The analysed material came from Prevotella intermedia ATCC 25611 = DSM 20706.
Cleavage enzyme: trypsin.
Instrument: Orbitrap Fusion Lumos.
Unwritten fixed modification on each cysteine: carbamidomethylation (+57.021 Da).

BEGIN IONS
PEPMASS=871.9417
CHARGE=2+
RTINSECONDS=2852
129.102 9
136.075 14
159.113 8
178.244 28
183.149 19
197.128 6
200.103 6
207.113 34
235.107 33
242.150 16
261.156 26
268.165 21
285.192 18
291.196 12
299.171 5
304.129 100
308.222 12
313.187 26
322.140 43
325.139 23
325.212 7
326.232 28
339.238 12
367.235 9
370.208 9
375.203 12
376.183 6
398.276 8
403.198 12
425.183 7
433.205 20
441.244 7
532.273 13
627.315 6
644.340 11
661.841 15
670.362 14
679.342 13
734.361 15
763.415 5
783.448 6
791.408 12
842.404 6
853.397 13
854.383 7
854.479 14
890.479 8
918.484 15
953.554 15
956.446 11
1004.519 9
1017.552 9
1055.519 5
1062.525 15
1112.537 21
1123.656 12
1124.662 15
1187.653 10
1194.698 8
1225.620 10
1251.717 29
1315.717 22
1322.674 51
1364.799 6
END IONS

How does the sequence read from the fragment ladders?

The uncharged mass of the precursor at m/z 871.9417 (2+) is 1741.869 Da.

y ladder as read from the C-terminus, with water plus a proton (19.018) as the base:
y2 261.156: +242.138 = a gap that fits E + L/I, or K + N (order open)
y3 376.183: +115.027 = maybe D
y4 433.205: +57.022 = G
y5 532.273: +99.068 = V
y6 679.342: +147.069 = F
y7 842.404: +163.062 = Y
y8 956.446: +114.042 = N
y9 1055.519: +99.073 = V
y10 1112.537: +57.018 = G
y11 1225.620: +113.083 = L/I
y12 1322.674: +97.054 = P
Intact peptide (MH+) less the final y ion: 420.20 = an unread stretch

b series from the N-terminal end, starting value H+ (1.007):
b2 235.107: +234.100 = a gap that fits A + Y, or F + S, or H + P (order open)
b3 322.140: +87.033 = S

Between the cleavages of b 322.140 and y 1322.674, by the precursor mass: 99.07 = V

Together the steps give [234.100]SVPLGVNYFVG[115.027][242.138], with each open stretch written as its mass. Mass does not tell L from I, so L stands for either.

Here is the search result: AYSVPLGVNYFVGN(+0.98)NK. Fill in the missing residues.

234.100: AY, 234.100 by calculation
115.027: N(+0.98), 115.027 by calculation
242.138: NK, 242.138 by calculation
Calculated mass 1741.868 Da; observed 1741.869 Da.

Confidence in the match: very likely
Ions assigned: 129.102 -> y1-H2O | 136.075 -> Y immonium | 197.128 -> VP internal | 207.113 -> a2 | 235.107 -> b2 | 261.156 -> y2 | 268.165 -> PLG internal | 304.129 -> b3-H2O | 322.140 -> b3 | 367.235 -> VPLG internal | 376.183 -> y3 | 403.198 -> b4-H2O | 425.183 -> NYF internal | 433.205 -> y4 | 532.273 -> y5 | 644.340 -> PLGVNY internal | 661.841 -> y12^2 | 670.362 -> b7-H2O | 679.342 -> y6 | 842.404 -> y7 | 956.446 -> y8 | 1055.519 -> y9 | 1112.537 -> y10 | 1225.620 -> y11 | 1322.674 -> y12